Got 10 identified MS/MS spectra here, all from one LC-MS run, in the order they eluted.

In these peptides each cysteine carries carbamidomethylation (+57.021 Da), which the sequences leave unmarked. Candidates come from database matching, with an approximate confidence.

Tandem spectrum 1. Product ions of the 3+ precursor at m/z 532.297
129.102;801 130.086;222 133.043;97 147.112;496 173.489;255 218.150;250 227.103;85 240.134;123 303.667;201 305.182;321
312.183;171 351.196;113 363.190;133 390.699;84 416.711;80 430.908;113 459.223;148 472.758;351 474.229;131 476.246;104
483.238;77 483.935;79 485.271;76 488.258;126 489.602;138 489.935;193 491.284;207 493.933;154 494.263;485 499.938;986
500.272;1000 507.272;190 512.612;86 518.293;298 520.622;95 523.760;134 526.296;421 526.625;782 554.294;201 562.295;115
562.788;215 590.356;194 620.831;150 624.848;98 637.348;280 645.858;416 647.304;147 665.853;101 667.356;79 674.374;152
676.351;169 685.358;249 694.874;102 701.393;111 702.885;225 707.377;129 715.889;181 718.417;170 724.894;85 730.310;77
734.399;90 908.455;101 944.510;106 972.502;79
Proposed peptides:
* RRPGRPGPLSTDGTK | strong
Peak annotations: 147.112 is y1, 305.182 is y3, 972.502 is y10, 645.858 is b12 2+, 674.374 is b13 2+, 724.894 is b14 2+, 129.102 is y1-H2O, 130.086 is y1-NH3, 637.348 is b12-NH3 2+, 665.853 is b13-NH3 2+, 715.889 is b14-H2O 2+, 526.296 is precursor-H2O 3+, 526.625 is precursor-NH3 3+

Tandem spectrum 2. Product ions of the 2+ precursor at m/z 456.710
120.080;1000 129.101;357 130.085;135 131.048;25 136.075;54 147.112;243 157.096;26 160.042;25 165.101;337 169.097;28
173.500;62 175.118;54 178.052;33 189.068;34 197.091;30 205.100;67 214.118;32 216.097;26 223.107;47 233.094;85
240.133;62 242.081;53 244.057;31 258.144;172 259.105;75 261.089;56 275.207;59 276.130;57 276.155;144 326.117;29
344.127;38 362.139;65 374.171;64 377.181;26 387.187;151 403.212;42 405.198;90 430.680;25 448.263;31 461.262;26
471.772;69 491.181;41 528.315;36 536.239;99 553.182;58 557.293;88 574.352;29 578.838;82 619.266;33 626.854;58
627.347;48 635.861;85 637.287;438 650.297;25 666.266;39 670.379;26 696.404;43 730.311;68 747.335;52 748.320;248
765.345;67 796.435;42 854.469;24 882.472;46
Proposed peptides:
* FQTMEEK | very strong
Peak annotations: 147.112 is y1, 276.155 is y2, 405.198 is y3, 536.239 is y4, 637.287 is y5, 765.345 is y6, 276.130 is b2, 377.181 is b3, 129.101 is y1-H2O, 130.085 is y1-NH3, 258.144 is y2-H2O, 387.187 is y3-H2O, 747.335 is y6-H2O, 748.320 is y6-NH3, 374.171 is y6-H2O 2+, 259.105 is b2-NH3, 205.100 is int(TM-CO), 233.094 is int(TM), 261.089 is int(ME), 344.127 is int(TME-H2O), 362.139 is int(TME), 491.181 is int(TMEE), 120.080 is imm(F)

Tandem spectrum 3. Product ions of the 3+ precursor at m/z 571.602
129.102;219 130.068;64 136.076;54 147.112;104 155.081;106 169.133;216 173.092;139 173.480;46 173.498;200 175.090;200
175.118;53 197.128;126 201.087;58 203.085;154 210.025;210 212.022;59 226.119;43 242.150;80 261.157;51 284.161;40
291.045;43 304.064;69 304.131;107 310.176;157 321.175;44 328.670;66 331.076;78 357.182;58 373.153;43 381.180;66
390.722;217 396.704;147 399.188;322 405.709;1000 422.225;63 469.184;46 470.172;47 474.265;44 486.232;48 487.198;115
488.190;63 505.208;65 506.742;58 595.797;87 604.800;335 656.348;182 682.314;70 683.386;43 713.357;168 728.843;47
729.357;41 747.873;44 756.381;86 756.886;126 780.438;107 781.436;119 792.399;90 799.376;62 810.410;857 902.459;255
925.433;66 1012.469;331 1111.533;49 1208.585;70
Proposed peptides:
* MATSNPVSDPGPHTSSK | very strong
Peak annotations: 147.112 is y1, 321.175 is y3, 422.225 is y4, 328.670 is y6 2+, 713.357 is y7, 357.182 is y7 2+, 810.410 is y8, 405.709 is y8 2+, 925.433 is y9, 1012.469 is y10, 506.742 is y10 2+, 1111.533 is y11, 1208.585 is y12, 604.800 is y12 2+, 203.085 is b2, 304.131 is b3, 505.208 is b5, 129.102 is y1-H2O, 792.399 is y8-H2O, 396.704 is y8-H2O 2+, 595.797 is y12-H2O 2+, 373.153 is b4-H2O, 487.198 is b5-H2O, 175.090 is a2, 155.081 is int(PG), 169.133 is int(PV-CO), 173.092 is int(AT), 197.128 is int(PV), 284.161 is int(PVS), 399.188 is int(PVSD)

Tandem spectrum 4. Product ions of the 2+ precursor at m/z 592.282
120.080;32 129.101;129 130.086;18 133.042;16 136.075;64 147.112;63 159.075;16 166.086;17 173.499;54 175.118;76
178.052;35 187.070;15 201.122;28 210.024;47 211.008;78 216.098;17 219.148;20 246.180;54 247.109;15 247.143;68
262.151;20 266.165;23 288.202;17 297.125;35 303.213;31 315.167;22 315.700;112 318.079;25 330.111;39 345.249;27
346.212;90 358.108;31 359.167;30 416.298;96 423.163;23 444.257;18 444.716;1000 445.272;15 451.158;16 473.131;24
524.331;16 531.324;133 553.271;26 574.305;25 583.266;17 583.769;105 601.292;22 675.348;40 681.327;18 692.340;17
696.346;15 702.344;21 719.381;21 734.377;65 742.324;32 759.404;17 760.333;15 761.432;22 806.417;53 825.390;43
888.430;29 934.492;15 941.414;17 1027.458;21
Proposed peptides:
* RSDELTFCR | strong
Peak annotations: 175.118 is y1, 583.266 is y4, 696.346 is y5, 825.390 is y6, 1027.458 is y8, 359.167 is b3, 601.292 is b5, 702.344 is b6, 583.769 is precursor-NH3 2+, 120.080 is imm(F), 133.042 is imm(C(cam))

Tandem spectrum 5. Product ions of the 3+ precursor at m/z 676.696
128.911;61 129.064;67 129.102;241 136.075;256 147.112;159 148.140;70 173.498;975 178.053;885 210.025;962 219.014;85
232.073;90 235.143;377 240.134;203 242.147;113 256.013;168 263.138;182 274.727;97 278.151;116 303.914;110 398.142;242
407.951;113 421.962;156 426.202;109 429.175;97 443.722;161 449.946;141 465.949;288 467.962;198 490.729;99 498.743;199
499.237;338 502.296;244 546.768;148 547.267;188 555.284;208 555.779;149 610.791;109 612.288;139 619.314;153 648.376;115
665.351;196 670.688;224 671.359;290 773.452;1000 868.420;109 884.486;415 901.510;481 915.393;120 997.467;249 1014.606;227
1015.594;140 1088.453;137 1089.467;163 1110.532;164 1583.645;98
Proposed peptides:
* QKEKDEQQLQGTINQLK | strong
Peak annotations: 147.112 is y1, 502.296 is y4, 773.452 is y7, 901.510 is y8, 1014.606 is y9, 443.722 is b7 2+, 129.102 is y1-H2O, 884.486 is y8-NH3, 240.134 is b2-NH3, 612.288 is b5-NH3, 868.420 is b7-H2O, 997.467 is b8-NH3, 498.743 is b8-H2O 2+, 499.237 is b8-NH3 2+, 1110.532 is b9-NH3, 555.284 is b9-H2O 2+, 555.779 is b9-NH3 2+, 619.314 is b10-H2O 2+, 670.688 is precursor-H2O 3+

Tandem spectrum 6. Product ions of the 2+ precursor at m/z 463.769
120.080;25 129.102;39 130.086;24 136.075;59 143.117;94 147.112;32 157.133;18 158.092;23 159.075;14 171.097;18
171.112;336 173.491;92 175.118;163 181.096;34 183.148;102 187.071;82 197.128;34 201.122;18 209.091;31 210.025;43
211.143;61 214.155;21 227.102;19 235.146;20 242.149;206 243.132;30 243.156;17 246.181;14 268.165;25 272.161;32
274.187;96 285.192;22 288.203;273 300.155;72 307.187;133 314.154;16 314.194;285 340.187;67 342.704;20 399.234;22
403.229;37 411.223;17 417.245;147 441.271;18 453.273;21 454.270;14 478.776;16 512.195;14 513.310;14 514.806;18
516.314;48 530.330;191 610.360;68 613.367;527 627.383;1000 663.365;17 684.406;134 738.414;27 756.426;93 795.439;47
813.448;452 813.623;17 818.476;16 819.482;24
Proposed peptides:
* LGEPLELR | very strong
Peak annotations: 175.118 is y1, 288.203 is y2, 417.245 is y3, 530.330 is y4, 627.383 is y5, 314.194 is y5 2+, 756.426 is y6, 813.448 is y7, 171.112 is b2, 300.155 is b3, 158.092 is y1-NH3, 399.234 is y3-H2O, 610.360 is y5-NH3, 738.414 is y6-H2O, 795.439 is y7-H2O, 143.117 is a2, 272.161 is a3, 159.075 is int(GE-CO), 183.148 is int(PL-CO), 187.071 is int(GE), 209.091 is int(EP-H2O), 211.143 is int(PL), 227.102 is int(EP), 243.132 is int(LE), 340.187 is int(EPL), 453.273 is int(PLEL)

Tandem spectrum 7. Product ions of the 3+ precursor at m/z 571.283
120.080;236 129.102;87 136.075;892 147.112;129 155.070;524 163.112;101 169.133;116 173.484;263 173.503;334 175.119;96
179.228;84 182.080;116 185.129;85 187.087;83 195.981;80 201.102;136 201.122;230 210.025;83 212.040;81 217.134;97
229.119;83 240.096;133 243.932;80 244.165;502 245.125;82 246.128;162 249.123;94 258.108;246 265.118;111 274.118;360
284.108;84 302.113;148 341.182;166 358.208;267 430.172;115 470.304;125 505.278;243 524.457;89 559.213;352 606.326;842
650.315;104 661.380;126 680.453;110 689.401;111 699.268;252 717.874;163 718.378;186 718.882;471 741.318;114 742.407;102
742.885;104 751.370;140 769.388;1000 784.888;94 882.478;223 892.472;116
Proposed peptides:
* DWQEISALYTFNPK | very strong
Peak annotations: 147.112 is y1, 244.165 is y2, 358.208 is y3, 505.278 is y4, 606.326 is y5, 769.388 is y6, 882.478 is y7, 302.113 is b2, 430.172 is b3, 559.213 is b4, 129.102 is y1-H2O, 341.182 is y3-NH3, 751.370 is y6-H2O, 741.318 is b6-H2O, 274.118 is a2, 185.129 is int(AL), 201.122 is int(IS), 240.096 is int(QE-H2O), 249.123 is int(TF), 258.108 is int(QE), 265.118 is int(YT), 120.080 is imm(F), 136.075 is imm(Y)

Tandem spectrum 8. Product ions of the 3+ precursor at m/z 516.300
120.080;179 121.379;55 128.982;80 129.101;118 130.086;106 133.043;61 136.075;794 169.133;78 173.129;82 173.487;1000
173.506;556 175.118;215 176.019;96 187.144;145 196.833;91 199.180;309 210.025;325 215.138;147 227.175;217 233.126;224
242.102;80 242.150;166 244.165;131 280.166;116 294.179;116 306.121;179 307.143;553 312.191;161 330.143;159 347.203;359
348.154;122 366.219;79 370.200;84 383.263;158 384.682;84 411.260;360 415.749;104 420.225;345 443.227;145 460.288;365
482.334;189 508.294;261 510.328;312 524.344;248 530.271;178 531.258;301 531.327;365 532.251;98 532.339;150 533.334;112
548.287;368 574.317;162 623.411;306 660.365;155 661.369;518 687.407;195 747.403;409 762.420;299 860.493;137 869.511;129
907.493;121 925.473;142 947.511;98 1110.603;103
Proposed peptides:
* LILPYSLSEAITAR | very strong
Peak annotations: 175.118 is y1, 347.203 is y3, 460.288 is y4, 531.327 is y5, 660.365 is y6, 747.403 is y7, 860.493 is y8, 947.511 is y9, 227.175 is b2, 687.407 is b6, 869.511 is b8-H2O, 199.180 is a2, 330.143 is int(PYS-H2O), 348.154 is int(PYS), 136.075 is imm(Y)
Looks chimeric with: VPTLVLYTLQICK (3+, m/z 516.63): 307.143 is y2, 411.260 is b4, 420.225 is y3, 510.328 is b5, 548.287 is y4, 623.411 is b6, 661.369 is y5, 762.420 is y6

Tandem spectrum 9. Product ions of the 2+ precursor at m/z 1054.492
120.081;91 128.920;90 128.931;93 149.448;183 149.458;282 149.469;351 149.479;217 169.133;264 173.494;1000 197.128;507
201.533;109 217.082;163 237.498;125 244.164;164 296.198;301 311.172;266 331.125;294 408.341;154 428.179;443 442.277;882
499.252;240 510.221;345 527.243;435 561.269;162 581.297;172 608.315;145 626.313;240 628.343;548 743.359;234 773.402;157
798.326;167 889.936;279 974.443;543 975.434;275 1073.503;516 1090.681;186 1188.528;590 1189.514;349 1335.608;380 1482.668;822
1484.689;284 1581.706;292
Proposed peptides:
* DTNPVVFFDVCADGEPLGR | very strong
Peak annotations: 442.277 is y4, 628.343 is y6, 743.359 is y7, 974.443 is y9, 1073.503 is y10, 1188.528 is y11, 1335.608 is y12, 1482.668 is y13, 217.082 is b2, 331.125 is b3, 428.179 is b4, 527.243 is b5, 626.313 is b6, 510.221 is b5-NH3, 499.252 is a5, 169.133 is int(PV-CO), 197.128 is int(PV), 296.198 is int(PVV), 311.172 is int(NPV), 120.081 is imm(F)

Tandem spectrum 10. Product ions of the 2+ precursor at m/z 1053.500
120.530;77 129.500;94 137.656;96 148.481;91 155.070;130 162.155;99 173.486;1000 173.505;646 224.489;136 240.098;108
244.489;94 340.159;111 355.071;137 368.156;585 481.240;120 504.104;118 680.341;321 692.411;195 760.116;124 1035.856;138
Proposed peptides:
* (pyro)-QQQIQAMDEMDILQYIR | strong
Peak annotations: 692.411 is y5, 240.098 is b2, 368.156 is b3, 481.240 is b4, 680.341 is b6, 340.159 is a3

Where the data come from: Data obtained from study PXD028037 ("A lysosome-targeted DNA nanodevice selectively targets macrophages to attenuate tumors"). In terms of species, the sample is from Mus musculus. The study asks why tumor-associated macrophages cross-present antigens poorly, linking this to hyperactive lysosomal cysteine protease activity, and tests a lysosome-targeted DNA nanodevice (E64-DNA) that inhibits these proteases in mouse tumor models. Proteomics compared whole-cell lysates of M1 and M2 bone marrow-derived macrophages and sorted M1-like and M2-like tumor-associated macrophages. Peptides were produced with trypsin as the protease. MS instrument: Orbitrap Fusion Lumos | fragmentation: HCD.